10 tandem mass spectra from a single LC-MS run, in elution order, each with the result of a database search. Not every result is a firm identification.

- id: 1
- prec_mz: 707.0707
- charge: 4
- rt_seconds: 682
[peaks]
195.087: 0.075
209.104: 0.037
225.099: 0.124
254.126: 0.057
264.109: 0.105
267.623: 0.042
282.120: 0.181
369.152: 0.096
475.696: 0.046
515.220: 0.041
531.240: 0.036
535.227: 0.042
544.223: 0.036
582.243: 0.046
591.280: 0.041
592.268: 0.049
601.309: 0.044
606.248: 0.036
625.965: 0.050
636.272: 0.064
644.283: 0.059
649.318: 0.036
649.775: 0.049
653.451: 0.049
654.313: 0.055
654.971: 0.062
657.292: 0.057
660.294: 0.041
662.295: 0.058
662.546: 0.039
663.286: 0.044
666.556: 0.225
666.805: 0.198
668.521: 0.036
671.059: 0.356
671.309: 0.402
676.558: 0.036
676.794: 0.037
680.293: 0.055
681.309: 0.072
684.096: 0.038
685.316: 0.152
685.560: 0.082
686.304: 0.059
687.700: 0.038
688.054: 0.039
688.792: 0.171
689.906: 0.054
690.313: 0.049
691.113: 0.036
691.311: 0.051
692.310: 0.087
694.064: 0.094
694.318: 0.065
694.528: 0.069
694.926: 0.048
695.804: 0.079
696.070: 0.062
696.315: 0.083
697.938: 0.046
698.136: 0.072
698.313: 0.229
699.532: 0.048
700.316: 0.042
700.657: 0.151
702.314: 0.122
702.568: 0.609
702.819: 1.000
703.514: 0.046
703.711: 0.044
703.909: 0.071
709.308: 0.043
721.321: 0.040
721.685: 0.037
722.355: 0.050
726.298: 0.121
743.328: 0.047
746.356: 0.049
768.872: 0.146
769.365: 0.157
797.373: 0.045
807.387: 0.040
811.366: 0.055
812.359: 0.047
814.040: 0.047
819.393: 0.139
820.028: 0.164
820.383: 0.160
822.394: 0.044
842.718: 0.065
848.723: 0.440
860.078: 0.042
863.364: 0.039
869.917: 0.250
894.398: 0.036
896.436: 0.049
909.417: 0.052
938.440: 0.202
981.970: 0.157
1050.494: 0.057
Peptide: SGHSGYHHSHTTPQGRSDASHGQSGPR - fairly confident
Elemental formula: C114H169N45O41 | Bond coverage: 13 of 26
Ion assignments: 195.087 is internal GH, 225.099 is internal HS, 254.126 is a3, 264.109 is b3-H2O, 282.120 is b3, 369.152 is b4, 475.696 is b9++, 535.227 is b10-H2O++, 544.223 is b10++, 601.309 is y6, 625.965 is y18+++, 636.272 is b12-H2O++, 654.971 is y19+++, 671.059 is y25++++, 671.309 is y25++++ M+1, 685.316 is y26++++, 700.657 is y20+++, 702.568 is precursor-H2O++++, 702.819 is precursor-NH3++++, 726.298 is b7, 746.356 is y21+++, 768.872 is y15++, 807.387 is y8-H2O, 819.393 is y16++, 848.723 is y24+++, 863.364 is b8, 869.917 is y17++, 894.398 is y25+++, 896.436 is y9, 938.440 is y18++, 981.970 is y19++, 1050.494 is y20++

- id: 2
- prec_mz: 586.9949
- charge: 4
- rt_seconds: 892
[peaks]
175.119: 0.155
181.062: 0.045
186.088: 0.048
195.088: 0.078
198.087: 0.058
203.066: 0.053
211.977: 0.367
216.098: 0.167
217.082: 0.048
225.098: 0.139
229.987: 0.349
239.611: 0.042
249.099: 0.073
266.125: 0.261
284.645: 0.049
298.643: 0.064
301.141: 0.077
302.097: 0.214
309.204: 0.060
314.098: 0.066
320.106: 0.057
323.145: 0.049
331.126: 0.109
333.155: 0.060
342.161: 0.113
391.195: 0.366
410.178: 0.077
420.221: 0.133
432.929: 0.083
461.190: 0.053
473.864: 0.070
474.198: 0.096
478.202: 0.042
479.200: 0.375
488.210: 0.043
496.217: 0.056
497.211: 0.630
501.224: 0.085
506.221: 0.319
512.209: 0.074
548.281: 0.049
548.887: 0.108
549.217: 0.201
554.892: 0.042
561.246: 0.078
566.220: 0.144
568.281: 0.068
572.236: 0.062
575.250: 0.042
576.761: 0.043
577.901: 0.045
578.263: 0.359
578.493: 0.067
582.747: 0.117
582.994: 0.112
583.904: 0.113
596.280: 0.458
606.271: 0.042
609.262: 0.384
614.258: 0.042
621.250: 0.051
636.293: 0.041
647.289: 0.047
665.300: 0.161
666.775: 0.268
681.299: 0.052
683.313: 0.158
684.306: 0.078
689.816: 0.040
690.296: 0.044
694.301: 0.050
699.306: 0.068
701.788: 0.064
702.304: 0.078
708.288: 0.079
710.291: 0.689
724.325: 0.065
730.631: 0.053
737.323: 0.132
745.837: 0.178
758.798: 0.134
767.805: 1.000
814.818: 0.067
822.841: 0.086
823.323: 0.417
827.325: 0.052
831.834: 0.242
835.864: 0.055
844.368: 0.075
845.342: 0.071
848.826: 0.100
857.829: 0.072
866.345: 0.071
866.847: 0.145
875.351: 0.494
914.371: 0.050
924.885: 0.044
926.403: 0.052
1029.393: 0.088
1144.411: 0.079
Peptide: HQGSSVSQDSDSERHSDDSER - confident
Elemental formula: C88H137N33O43 | Bond coverage: 17 of 20
Ion assignments: 175.119 is y1, 186.088 is internal QG, 198.087 is internal SQ-H2O, 203.066 is internal DS, 216.098 is internal SQ, 217.082 is internal SE, 225.098 is internal HS, 249.099 is b2-NH3, 266.125 is b2, 298.643 is b6++, 323.145 is b3, 331.126 is internal SQD, 333.155 is b7-H2O++, 342.161 is b7++, 391.195 is y3, 410.178 is b4, 473.864 is y12+++, 474.198 is y12+++ M+1, 479.200 is b5-H2O, 488.210 is y4-H2O, 497.211 is b5, 501.224 is y8++, 506.221 is y4, 512.209 is y13+++, 554.892 is y14+++, 578.263 is b6-H2O, 582.747 is precursor-NH3++++, 582.994 is precursor-NH3++++ M+1, 583.904 is y15+++, 596.280 is b6, 609.262 is y10++, 621.250 is y5, 665.300 is b7-H2O, 666.775 is y11++, 683.313 is b7, 708.288 is y6, 710.291 is y12++, 758.798 is y13-H2O++, 767.805 is y13++, 823.323 is y14-NH3++, 827.325 is y7-H2O, 831.834 is y14++, 845.342 is y7, 866.345 is y15-H2O++, 866.847 is y15-H2O++ M+1, 875.351 is y15++, 924.885 is y16++, 926.403 is b9

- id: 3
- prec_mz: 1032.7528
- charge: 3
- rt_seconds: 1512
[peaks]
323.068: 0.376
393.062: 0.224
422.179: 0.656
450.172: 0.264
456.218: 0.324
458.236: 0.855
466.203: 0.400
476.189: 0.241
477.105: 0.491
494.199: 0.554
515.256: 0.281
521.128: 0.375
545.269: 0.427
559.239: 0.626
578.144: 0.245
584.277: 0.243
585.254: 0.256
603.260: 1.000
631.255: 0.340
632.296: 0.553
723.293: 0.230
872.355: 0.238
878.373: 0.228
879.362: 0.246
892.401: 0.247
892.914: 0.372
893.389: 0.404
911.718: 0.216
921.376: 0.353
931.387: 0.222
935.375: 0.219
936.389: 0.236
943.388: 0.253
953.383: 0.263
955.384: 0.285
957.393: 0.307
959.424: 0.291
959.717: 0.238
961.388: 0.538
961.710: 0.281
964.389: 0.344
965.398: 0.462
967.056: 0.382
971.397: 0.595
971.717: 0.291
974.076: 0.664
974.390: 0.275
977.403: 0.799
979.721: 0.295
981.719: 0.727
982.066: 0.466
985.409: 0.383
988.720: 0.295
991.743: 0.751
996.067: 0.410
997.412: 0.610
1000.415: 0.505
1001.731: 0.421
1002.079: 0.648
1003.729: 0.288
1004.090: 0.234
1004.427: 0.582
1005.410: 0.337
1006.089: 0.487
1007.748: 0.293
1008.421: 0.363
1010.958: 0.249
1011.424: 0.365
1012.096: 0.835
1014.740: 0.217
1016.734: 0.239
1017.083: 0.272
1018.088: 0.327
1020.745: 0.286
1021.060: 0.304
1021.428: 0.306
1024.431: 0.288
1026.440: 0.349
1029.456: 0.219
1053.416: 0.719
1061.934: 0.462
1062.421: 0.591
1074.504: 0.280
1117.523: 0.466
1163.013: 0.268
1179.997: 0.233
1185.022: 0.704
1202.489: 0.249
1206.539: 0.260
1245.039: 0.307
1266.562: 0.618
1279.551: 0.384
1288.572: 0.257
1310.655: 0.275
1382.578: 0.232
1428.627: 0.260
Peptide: no peptide assigned

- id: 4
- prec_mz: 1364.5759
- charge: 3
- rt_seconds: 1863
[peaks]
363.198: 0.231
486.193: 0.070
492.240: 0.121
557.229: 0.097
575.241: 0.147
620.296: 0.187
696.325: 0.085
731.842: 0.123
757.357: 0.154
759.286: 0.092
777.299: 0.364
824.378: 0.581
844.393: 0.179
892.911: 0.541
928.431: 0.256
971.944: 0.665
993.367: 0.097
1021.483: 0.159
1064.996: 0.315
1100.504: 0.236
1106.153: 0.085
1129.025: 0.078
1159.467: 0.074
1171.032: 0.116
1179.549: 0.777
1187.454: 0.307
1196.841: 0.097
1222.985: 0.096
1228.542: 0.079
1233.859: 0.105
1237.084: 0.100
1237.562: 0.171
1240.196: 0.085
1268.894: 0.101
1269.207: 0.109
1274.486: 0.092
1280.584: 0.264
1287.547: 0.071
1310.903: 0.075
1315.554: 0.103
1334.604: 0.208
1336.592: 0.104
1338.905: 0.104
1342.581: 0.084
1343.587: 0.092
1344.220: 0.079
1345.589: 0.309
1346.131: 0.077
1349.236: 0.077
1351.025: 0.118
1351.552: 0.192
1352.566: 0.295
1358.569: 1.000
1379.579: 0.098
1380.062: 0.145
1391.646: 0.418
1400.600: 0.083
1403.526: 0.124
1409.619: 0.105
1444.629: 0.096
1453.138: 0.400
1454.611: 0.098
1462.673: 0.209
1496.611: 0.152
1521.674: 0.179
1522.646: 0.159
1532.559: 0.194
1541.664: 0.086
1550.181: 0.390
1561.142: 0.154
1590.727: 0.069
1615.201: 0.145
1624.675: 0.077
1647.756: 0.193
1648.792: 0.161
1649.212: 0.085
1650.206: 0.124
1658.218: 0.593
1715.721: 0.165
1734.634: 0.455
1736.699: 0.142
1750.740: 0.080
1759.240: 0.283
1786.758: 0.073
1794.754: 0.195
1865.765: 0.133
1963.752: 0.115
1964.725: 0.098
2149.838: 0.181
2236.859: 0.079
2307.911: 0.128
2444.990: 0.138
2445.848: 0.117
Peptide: GSSGSQASDSEGHSEESDTQSVSAHGQAGPHQQSHQESTR - confident
Elemental formula: C158H243N57O72 | Bond coverage: 30 of 39
Ion assignments: 363.198 is y3, 486.193 is b6-H2O, 492.240 is y4, 557.229 is b7-H2O, 575.241 is b7, 620.296 is y5, 696.325 is y12++, 731.842 is y13++, 757.357 is y6, 759.286 is b9-H2O, 777.299 is b9, 824.378 is y15++, 844.393 is y7, 892.911 is y16++, 928.431 is y17++, 971.944 is y18++, 993.367 is b11, 1021.483 is y19++, 1064.996 is y20++, 1100.504 is y9, 1129.025 is y21++, 1159.467 is a13, 1171.032 is y22-NH3++, 1179.549 is y22++, 1187.454 is b13, 1222.985 is b25++, 1228.542 is y23-NH3++, 1237.562 is y10, 1274.486 is b14, 1280.584 is y24++, 1287.547 is y37+++, 1334.604 is y11, 1336.592 is y25-NH3++, 1351.025 is b28++, 1358.569 is precursor-H2O+++, 1391.646 is y12, 1400.600 is y26-H2O++, 1403.526 is b15, 1409.619 is y26++, 1444.629 is y27-NH3++, 1453.138 is y27++, 1462.673 is y13, 1496.611 is b31++, 1521.674 is y28++, 1532.559 is b16, 1541.664 is y29-NH3++, 1550.181 is y29++, 1590.727 is y14, 1624.675 is b33++, 1647.756 is y15, 1649.212 is y31-H2O++, 1658.218 is y31++, 1715.721 is y32++, 1734.634 is b18, 1736.699 is b35++, 1750.740 is y33-NH3++, 1759.240 is y33++, 1794.754 is y34++, 1963.752 is b20, 2149.838 is b22, 2236.859 is b23, 2307.911 is b24, 2444.990 is b25

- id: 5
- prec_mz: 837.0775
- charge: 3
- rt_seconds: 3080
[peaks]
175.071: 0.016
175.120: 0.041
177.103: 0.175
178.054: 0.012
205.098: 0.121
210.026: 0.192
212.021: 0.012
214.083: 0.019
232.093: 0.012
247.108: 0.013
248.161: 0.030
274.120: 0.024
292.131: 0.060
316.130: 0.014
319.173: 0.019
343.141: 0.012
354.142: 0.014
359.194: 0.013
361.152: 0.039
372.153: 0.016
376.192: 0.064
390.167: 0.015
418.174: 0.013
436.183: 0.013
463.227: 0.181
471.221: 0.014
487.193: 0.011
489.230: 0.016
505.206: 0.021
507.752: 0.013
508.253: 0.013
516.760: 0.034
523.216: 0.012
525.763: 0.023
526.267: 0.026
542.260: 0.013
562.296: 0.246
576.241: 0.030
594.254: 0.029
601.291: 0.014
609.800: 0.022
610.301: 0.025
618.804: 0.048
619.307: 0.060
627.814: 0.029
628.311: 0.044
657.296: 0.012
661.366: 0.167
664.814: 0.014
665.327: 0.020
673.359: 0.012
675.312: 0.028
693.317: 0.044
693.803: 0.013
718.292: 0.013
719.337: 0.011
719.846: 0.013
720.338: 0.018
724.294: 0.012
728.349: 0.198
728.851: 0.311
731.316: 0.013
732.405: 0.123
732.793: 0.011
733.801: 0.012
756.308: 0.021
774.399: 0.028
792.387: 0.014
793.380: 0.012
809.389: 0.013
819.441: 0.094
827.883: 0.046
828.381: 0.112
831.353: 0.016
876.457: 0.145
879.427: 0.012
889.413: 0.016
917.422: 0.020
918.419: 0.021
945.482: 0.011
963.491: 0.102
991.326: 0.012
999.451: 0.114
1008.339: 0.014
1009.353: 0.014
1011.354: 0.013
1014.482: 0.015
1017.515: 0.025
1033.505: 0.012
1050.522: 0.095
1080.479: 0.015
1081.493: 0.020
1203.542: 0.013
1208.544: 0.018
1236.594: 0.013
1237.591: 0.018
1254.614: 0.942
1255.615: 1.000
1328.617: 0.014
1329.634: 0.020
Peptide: no confident match

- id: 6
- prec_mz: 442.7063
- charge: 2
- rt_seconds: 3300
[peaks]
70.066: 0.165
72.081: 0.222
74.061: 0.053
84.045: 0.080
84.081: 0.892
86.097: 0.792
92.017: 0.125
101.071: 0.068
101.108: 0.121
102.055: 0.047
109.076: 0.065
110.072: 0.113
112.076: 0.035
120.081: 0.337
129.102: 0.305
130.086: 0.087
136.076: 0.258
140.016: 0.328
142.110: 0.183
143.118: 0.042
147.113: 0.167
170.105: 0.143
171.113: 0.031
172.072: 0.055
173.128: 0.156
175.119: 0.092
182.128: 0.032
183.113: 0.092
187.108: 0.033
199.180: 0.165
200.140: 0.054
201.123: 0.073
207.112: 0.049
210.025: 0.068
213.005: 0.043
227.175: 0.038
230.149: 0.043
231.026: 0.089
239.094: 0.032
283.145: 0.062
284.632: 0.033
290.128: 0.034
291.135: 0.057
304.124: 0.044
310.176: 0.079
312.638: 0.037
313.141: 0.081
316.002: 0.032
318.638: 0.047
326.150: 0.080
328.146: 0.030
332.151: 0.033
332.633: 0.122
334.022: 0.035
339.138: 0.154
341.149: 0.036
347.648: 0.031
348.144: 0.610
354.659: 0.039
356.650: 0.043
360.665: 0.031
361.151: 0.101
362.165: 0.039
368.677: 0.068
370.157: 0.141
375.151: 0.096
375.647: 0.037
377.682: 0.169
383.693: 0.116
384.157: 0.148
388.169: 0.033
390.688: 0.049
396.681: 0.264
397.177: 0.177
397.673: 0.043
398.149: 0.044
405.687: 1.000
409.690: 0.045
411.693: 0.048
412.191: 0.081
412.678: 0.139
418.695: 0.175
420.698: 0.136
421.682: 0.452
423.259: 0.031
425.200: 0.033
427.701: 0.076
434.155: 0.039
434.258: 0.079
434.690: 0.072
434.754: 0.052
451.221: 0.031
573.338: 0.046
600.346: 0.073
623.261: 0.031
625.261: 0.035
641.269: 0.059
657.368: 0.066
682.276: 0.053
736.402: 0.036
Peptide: none found

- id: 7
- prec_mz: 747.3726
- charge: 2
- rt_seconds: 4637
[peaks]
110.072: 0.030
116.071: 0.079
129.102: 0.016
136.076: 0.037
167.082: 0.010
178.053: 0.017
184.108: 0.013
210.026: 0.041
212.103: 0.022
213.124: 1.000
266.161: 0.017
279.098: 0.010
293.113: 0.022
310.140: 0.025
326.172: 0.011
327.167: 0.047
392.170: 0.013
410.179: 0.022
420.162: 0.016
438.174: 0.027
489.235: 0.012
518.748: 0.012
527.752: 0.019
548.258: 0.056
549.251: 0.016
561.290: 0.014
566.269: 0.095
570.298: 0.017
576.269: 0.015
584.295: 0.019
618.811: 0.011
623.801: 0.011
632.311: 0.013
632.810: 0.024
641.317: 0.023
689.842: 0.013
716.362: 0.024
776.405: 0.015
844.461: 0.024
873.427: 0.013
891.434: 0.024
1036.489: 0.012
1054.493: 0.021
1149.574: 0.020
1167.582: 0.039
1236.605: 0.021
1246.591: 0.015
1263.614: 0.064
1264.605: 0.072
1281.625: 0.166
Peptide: unidentified

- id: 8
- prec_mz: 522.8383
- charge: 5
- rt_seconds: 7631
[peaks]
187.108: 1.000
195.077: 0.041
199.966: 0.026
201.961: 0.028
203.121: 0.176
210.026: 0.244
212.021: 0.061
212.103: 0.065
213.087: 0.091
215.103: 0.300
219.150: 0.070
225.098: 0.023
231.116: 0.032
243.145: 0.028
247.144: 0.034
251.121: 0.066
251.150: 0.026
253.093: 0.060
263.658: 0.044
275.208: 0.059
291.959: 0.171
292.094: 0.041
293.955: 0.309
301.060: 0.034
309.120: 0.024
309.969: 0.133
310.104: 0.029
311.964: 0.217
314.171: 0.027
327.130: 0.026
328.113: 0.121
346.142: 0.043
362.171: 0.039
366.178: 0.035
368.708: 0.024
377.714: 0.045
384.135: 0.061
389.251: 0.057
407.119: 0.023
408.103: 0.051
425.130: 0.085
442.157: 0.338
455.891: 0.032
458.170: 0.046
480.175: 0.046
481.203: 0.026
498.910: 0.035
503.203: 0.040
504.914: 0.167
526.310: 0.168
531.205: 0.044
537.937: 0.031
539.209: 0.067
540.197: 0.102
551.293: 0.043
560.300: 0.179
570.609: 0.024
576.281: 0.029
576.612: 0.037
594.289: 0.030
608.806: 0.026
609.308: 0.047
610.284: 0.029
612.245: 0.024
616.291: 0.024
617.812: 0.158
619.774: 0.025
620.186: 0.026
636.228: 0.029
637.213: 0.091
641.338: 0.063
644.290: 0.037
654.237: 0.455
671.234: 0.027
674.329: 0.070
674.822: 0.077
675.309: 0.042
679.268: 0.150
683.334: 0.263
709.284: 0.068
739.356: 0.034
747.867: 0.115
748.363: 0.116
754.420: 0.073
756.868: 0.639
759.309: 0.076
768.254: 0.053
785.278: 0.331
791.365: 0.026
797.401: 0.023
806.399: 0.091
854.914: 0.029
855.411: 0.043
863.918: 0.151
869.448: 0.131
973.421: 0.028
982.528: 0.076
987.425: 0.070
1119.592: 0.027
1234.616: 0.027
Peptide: NPDDPDMVDVFMDHLDIDHNKK - confident
Elemental formula: C111H168N30O39S2 | Bond coverage: 19 of 21
Ion assignments: 187.108 is internal VD-CO, 195.077 is b2-NH3, 203.121 is internal MV-CO, 212.103 is b2, 213.087 is internal PD, 215.103 is internal VD, 219.150 is internal VF-CO, 225.098 is internal DH-CO, 231.116 is internal MV, 243.145 is internal NK, 247.144 is internal VF, 251.150 is internal HL, 253.093 is internal DH, 263.658 is y4++, 275.208 is y2, 309.120 is b3-H2O, 310.104 is b3-NH3, 314.171 is internal VDV, 327.130 is b3, 328.113 is internal PDD, 346.142 is internal DMV, 362.171 is internal DVF, 366.178 is internal DHL, 368.708 is y6-H2O++, 377.714 is y6++, 384.135 is internal MDH, 389.251 is y3, 425.130 is b4-NH3, 442.157 is b4, 455.891 is y11+++, 481.203 is internal DHLD, 504.914 is y12+++, 526.310 is y4, 531.205 is internal FMDH, 537.937 is y13+++, 539.209 is b5, 540.197 is internal PDDPD, 551.293 is y9-H2O++, 560.300 is y9++, 576.281 is y14+++, 576.612 is y14+++ M+1, 608.806 is y10-H2O++, 617.812 is y10++, 636.228 is b6-H2O, 637.213 is b6-NH3, 641.338 is y5, 654.237 is b6, 671.234 is internal PDDPDM, 674.329 is y11-H2O++, 674.822 is y11-NH3++, 683.334 is y11++, 747.867 is y12-H2O++, 748.363 is y12-H2O++ M+1, 754.420 is y6, 756.868 is y12++, 768.254 is b7-NH3, 785.278 is b7, 797.401 is y13-H2O++, 806.399 is y13++, 854.914 is y14-H2O++, 855.411 is y14-H2O++ M+1, 863.918 is y14++, 869.448 is y7, 982.528 is y8, 1119.592 is y9, 1234.616 is y10

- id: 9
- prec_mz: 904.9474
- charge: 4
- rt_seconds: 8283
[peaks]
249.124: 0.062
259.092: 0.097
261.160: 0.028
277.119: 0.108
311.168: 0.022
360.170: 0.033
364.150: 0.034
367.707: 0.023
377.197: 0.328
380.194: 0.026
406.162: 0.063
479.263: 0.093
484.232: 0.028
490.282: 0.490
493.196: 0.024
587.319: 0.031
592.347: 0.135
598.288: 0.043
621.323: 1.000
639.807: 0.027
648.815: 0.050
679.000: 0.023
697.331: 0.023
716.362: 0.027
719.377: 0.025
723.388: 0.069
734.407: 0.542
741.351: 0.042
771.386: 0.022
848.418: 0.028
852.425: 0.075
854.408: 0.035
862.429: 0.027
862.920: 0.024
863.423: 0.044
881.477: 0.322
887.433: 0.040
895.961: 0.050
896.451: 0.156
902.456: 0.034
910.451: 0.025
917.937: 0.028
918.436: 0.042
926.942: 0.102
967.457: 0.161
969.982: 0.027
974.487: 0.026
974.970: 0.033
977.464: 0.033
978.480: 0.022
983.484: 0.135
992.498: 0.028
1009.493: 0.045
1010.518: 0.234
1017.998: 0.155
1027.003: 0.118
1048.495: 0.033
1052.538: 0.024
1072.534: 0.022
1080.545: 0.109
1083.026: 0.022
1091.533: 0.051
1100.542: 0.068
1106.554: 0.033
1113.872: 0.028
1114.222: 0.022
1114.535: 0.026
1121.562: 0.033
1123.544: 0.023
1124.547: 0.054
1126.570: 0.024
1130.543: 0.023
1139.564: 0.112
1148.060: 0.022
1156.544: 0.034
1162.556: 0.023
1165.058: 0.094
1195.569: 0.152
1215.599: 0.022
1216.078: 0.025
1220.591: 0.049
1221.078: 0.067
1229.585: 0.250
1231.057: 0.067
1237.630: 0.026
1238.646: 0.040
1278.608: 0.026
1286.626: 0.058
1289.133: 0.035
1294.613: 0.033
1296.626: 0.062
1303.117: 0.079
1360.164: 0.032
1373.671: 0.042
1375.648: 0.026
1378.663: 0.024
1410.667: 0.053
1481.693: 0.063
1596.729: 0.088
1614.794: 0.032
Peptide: not identified

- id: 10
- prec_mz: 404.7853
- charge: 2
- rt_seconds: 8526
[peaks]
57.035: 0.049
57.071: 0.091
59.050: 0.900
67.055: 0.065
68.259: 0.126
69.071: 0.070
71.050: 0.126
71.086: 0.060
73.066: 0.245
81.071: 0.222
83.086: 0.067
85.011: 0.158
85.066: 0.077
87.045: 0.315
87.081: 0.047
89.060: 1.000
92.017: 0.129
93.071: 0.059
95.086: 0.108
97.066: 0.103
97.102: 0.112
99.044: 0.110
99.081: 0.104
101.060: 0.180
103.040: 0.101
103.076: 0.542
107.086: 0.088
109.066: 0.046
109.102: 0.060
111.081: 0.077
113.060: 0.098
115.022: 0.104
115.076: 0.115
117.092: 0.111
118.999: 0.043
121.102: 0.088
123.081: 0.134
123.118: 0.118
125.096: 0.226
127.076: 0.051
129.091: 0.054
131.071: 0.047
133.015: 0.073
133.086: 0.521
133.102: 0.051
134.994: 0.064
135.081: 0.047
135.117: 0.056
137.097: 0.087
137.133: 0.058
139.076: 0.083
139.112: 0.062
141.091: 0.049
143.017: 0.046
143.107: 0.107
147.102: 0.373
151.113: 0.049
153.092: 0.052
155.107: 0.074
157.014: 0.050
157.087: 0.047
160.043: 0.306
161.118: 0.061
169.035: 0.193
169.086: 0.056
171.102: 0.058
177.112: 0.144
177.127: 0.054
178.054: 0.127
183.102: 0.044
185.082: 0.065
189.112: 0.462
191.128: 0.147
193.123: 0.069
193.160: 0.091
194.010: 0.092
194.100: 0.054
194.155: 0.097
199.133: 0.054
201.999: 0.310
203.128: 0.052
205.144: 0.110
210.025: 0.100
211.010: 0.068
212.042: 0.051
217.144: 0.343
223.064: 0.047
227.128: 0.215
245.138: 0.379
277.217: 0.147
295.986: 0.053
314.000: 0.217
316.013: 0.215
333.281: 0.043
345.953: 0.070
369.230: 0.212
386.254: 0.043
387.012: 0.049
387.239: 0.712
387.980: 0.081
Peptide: not identified

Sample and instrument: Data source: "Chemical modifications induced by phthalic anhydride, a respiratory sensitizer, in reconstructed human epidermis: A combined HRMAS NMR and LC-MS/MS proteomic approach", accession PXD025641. Material from Homo sapiens was analysed. The study examines how the respiratory sensitizer phthalic anhydride chemically modifies proteins in a reconstructed human epidermis model. Epidermis samples topically exposed to 13C-labelled phthalic anhydride were analysed by shotgun proteomics to find haptenated residues, alongside a control sample. Sample conditions: material: reconstructed human epidermis. Enzyme used for proteolysis: trypsin. Instrument: Q Exactive HF.